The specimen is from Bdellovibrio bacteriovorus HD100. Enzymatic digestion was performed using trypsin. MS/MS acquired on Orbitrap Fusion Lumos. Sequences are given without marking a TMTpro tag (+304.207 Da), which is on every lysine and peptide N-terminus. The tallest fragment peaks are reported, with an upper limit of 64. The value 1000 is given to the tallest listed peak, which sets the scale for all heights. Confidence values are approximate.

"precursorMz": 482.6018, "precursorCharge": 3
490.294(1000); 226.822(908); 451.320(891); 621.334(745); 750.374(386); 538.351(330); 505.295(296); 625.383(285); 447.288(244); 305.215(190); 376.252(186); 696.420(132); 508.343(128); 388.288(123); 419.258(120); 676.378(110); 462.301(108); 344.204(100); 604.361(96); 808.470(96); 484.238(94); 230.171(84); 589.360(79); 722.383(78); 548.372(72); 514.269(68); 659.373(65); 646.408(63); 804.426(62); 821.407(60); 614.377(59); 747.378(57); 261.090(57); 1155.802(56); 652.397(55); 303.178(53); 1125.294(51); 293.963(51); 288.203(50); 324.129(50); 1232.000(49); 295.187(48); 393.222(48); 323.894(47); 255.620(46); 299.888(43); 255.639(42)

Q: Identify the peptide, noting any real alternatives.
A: GGAMEASSK
Probability: 99%

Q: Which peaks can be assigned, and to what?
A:
mz,ion
451.320,y1
538.351,y2
625.383,y3
696.420,y4
514.269,y7²⁺
419.258,b2
490.294,b3
621.334,b4
750.374,b5
821.407,b6
462.301,a3
722.383,a5
261.090,internal ME
305.215,tag ion

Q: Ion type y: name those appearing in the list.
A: y1, y2, y3, y4 and y7.